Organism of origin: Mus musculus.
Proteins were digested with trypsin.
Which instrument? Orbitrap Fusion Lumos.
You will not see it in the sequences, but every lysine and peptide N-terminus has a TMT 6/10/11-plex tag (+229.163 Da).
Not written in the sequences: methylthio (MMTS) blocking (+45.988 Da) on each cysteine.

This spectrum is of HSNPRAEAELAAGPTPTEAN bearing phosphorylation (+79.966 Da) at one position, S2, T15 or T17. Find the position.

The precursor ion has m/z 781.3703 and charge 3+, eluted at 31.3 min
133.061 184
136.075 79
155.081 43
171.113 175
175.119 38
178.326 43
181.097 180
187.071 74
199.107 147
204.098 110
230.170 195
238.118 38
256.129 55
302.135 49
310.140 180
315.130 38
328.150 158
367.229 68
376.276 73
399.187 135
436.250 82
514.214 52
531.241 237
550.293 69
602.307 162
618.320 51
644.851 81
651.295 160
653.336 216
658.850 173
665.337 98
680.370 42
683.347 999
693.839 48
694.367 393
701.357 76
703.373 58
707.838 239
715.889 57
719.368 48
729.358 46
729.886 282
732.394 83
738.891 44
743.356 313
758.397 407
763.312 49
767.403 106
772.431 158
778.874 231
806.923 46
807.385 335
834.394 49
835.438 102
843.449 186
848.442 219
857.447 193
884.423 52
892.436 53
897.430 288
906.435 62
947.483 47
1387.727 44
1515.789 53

The location is S2: HS(+79.97)NPRAEAELAAGPTPTEAN. S2 accounts for b(10)++ at 707.838, b(11)++ at 743.356 and b(13)++ at 807.385, which T15 cannot do. Localization to S2 is in line with b(10)++ at 707.838, b(11)++ at 743.356 and b(13)++ at 807.385; localization to T17 is not.

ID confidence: 0.99
Annotation: 133.06 [y(1)], 204.10 [y(2)], 531.24 [y(5)], 367.23 [b(1)], 651.30 [b(9)++], 707.84 [b(10)++], 743.36 [b(11)++], 778.87 [b(12)++], 807.39 [b(13)++], 906.44 [b(15)++], 187.07 [y(2)-NH3], 315.13 [y(3)-H2O], 514.21 [y(5)-NH3], 436.25 [b(2)-H3PO4], 550.29 [b(3)-H3PO4], 602.31 [b(9)-H3PO4++], 658.85 [b(10)-H3PO4++], 1387.73 [b(11)-H3PO4], 694.37 [b(11)-H3PO4++], 729.89 [b(12)-H3PO4++], 1515.79 [b(13)-H3PO4], 758.40 [b(13)-H3PO4++], 806.92 [b(14)-H3PO4++], 857.45 [b(15)-H3PO4++], 897.43 [b(15)-H2O++], 155.08 [internal GP], 171.11 [internal PT-CO], 181.10 [internal PT-H2O], 199.11 [internal PT], 238.12 [internal GPT-H2O], 256.13 [internal GPT], 302.14 [internal TEA], 310.14 [internal PTE-H2O], 328.15 [internal PTE], 399.19 [internal PTEA], 230.17 [whole tag]